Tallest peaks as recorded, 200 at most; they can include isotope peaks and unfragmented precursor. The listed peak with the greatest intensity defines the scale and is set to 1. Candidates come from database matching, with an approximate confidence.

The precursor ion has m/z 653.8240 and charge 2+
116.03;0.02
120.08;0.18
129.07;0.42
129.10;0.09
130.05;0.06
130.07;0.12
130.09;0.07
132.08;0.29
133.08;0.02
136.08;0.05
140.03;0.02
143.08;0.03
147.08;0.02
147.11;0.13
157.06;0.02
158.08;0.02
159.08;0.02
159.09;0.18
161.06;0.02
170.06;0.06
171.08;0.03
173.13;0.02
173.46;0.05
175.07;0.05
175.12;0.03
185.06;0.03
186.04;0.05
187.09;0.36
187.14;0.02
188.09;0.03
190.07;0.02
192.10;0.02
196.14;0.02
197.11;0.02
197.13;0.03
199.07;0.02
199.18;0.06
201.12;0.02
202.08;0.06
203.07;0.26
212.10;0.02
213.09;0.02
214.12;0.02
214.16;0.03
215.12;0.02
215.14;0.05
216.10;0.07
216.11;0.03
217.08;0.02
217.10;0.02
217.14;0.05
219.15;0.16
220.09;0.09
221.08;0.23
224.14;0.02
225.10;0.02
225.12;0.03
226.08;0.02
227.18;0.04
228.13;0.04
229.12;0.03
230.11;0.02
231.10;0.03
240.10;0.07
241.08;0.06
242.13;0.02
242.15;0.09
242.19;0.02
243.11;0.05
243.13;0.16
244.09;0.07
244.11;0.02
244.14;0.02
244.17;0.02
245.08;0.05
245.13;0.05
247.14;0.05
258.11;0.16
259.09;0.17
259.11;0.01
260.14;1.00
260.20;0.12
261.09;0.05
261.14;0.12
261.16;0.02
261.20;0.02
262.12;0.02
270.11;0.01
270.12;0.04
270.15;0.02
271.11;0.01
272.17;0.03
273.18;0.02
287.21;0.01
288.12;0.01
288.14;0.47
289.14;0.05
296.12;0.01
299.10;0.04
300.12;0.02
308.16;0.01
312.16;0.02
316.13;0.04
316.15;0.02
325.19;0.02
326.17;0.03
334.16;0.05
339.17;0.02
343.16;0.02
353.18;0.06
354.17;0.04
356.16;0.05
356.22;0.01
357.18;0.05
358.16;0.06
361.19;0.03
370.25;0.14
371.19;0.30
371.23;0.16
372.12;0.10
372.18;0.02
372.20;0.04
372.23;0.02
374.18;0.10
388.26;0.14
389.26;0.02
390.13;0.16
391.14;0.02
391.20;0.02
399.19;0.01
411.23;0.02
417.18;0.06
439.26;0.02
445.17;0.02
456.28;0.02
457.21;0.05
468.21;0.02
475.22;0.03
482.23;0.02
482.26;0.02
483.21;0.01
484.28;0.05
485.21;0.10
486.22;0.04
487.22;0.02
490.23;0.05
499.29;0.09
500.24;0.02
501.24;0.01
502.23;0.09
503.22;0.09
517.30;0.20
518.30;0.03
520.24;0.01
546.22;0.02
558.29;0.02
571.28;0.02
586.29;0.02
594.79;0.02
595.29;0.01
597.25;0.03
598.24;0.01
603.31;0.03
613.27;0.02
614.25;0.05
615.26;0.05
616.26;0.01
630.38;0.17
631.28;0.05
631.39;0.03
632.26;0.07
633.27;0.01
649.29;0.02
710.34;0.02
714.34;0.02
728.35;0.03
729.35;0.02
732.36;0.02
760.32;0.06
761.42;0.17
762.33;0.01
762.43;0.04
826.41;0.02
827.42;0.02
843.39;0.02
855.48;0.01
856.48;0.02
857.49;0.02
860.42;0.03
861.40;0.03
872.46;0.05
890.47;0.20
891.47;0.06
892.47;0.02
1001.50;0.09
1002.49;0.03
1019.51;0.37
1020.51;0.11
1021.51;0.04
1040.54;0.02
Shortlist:
- TWEEMLEQIK (0.99)
Formula: C58H91N13O19S
Precursor mass error: +4.6 ppm
Bonds covered: 8 of 9
Protein: AAA-ATPase-like domain-containing protein (HMPREF0397_0320, D5RAT5)
Location: 103-112
Taxon: Fusobacterium nucleatum
Order not shown by the fragments: T1-W2
Assignments:
y1-H2O: 129.10
y1-NH3: 130.09
y1: 147.11
imm. W: 159.09
y2-H2O: 242.19
a2: 260.14
y2: 260.20
a2 isotope: 261.14
b2-H2O: 270.12
b2: 288.14
b2 isotope: 289.14
LEQ-H2O internal: 353.18
EML-H2O internal: 356.16
y3-H2O: 370.25
LEQ internal: 371.19
y3-NH3: 371.23
EEM-H2O internal: 372.12
EML internal: 374.18
y3: 388.26
y3 isotope: 389.26
EEM internal: 390.13
EEM internal isotope: 391.14
b3: 417.18
WEE internal: 445.17
LEQI internal: 484.28
y4-H2O: 499.29
MLEQ internal: 502.23
EEML internal: 503.22
y4: 517.30
y4 isotope: 518.30
b4: 546.22
y9-NH3++: 594.79
y9-NH3++ isotope: 595.29
y5: 630.38
y5 isotope: 631.39
y6: 761.42
y6 isotope: 762.43
y7-H2O: 872.46
y7: 890.47
y7 isotope: 891.47
y7 2nd isotope: 892.47
y8-H2O: 1001.50
y8-H2O isotope: 1002.49
y8: 1019.51
y8 isotope: 1020.51
y8 2nd isotope: 1021.51

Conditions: Material from Fusobacterium nucleatum subsp. nucleatum ATCC 23726 was analysed. Experimental condition: strain: ATCC 23726; material: cells; genome: NZ_CP028109.1. For digestion, trypsin was used. These are HCD spectra acquired on Orbitrap Fusion.